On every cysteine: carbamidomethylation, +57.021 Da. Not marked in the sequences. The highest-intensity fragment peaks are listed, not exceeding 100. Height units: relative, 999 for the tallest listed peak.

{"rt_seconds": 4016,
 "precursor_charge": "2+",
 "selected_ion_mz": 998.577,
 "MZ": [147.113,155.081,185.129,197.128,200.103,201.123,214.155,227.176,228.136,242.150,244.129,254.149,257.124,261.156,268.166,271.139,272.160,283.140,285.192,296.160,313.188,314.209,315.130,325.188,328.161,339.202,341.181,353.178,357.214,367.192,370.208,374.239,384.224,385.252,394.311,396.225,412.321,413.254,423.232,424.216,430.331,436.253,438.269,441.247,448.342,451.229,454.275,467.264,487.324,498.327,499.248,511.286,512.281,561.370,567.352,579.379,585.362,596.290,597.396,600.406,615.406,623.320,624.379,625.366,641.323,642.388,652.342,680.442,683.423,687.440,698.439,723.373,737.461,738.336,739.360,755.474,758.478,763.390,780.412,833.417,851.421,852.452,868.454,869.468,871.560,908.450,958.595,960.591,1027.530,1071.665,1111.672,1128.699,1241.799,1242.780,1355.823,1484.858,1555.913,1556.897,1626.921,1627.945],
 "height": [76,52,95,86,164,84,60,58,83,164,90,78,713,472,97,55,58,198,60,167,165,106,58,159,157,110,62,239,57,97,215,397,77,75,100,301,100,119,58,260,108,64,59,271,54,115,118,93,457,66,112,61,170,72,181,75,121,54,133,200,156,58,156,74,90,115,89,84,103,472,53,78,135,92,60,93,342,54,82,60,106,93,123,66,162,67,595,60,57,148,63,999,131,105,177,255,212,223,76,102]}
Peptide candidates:
  GAQLAAENLGISLASLLLNK: 99%
Monoisotopic mass: 1995.1364 Da; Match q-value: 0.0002; Order not fixed by the main ion series: G1-Q3, N8-L9
Peak annotations:
m/z 147.113: y1
m/z 261.156: y2
m/z 374.239: y3
m/z 487.324: y4
m/z 600.406: y5
m/z 687.440: y6
m/z 758.478: y7
m/z 871.560: y8
m/z 958.595: y9
m/z 1071.665: y10
m/z 1128.699: y11
m/z 1355.823: y13
m/z 1484.858: y14
m/z 1555.913: y15
m/z 257.124: b3
m/z 370.208: b4
m/z 441.247: b5
m/z 512.281: b6
m/z 641.323: b7
m/z 868.454: b9
m/z 244.129: y2-NH3
m/z 357.214: y3-NH3
m/z 1111.672: y11-NH3
m/z 353.178: b4-NH3
m/z 423.232: b5-H2O
m/z 424.216: b5-NH3
m/z 623.320: b7-H2O
m/z 738.336: b8-NH3
m/z 851.421: b9-NH3
m/z 908.450: b10-NH3
m/z 413.254: a5
m/z 185.129: LA internal
m/z 200.103: AQ internal
m/z 201.123: IS internal
m/z 214.155: QL-CO internal
m/z 227.176: LL internal
m/z 228.136: NL internal
m/z 242.150: QL internal
m/z 254.149: SLA-H2O internal
m/z 272.160: SLA internal
m/z 313.188: AQL internal
m/z 314.209: ISL internal
m/z 315.130: AEN internal
m/z 384.224: AQLA internal

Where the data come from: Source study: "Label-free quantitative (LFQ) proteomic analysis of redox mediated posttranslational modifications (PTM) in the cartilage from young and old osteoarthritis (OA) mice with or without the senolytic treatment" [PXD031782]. Organism: Mus musculus. The proteins had been digested by trypsin. Instrument for these spectra: Q Exactive HF.